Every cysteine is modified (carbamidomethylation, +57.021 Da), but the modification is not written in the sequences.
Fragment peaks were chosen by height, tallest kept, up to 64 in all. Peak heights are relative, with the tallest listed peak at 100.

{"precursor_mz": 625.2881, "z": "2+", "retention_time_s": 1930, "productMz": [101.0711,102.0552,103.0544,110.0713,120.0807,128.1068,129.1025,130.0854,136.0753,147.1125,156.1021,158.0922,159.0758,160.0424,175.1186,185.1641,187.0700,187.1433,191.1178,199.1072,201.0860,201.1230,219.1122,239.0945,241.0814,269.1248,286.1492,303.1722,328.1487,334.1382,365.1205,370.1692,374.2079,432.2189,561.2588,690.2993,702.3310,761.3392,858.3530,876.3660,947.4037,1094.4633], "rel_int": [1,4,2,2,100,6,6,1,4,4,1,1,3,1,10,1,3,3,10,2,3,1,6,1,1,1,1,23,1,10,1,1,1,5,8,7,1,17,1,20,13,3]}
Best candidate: [+42.0106]-LFADAEEEQR
Match probability: 0.99
PTMs: acetylation on the N-terminus | Source protein: Vesicle-fusing ATPase (NSF, P46459) | Protein positions: 305-314 | Organism: Homo sapiens | Stretches of unproven order: none
Fragment ions:
101.0711  immonium Q
102.0552  immonium E
120.0807  immonium F
128.1068  a1
156.1021  b1
158.0922  y1-NH3
159.0758  internal-AD-CO
175.1186  y1
187.0700  internal-AD
191.1178  internal-FA-CO
201.0860  internal-AE
219.1122  internal-FA
286.1492  y2-NH3
303.1722  b2
334.1382  internal-FAD
374.2079  b3
432.2189  y3
561.2588  y4
690.2993  y5
761.3392  y6
858.3530  y7-H2O
876.3660  y7
947.4037  b8
1094.4633  y9

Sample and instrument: The origin of the sample is Homo sapiens. The sample: run type: fraction series; material: post-mortem brain tissue; clinical group: dementia; fraction: ERLIC fraction 17. Cleaved with trypsin. The data were collected using HCD fragmentation.